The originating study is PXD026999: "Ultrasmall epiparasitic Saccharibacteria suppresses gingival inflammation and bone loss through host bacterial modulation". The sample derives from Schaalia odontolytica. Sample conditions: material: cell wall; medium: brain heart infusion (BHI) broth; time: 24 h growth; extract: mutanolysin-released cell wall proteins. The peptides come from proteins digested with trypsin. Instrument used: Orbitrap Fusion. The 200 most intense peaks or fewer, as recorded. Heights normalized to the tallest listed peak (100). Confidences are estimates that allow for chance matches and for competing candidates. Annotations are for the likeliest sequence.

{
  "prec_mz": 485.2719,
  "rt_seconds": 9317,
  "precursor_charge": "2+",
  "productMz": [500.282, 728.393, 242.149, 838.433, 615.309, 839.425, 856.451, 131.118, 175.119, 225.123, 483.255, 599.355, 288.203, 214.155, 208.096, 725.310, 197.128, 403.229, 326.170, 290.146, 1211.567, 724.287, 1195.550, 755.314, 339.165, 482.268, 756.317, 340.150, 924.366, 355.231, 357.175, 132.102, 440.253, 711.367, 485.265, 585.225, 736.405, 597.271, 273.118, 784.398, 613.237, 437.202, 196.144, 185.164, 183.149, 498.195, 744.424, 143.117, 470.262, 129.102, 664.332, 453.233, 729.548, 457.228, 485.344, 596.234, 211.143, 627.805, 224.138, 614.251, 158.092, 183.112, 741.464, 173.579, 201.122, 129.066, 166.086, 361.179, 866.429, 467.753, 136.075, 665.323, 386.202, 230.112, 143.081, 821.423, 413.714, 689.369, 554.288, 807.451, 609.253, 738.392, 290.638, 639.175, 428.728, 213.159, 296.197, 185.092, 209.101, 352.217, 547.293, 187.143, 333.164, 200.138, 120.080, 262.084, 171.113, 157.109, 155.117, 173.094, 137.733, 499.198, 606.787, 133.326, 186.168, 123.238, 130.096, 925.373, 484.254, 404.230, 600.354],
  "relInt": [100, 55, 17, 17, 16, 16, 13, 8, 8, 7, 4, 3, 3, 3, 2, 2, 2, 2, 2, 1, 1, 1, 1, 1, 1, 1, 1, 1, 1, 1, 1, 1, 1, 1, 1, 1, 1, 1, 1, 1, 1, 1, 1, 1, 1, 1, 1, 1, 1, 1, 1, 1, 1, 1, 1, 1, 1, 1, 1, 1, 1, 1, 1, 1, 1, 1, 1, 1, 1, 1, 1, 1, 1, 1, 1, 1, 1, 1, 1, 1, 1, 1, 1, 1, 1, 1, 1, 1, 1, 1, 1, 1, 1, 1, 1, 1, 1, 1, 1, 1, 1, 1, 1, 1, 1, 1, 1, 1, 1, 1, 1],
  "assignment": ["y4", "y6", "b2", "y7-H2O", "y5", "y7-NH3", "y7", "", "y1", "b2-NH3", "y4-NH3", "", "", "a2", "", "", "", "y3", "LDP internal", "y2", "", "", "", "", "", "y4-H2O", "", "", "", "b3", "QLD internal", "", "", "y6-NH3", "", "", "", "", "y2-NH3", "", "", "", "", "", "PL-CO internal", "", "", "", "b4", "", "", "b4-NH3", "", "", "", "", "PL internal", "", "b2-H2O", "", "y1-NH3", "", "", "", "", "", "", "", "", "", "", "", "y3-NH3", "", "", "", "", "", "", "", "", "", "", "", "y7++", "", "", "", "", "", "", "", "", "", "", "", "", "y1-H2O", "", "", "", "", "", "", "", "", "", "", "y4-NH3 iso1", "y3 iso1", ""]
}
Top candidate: IQLDPLDR
Estimated confidence: near certain, 99%
Mods: none
Calculated monoisotopic mass: 968.5291 Da
Precursor mass error: +0.2 ppm
Observed mass: 968.529 Da
Order not fixed by the main ion series: none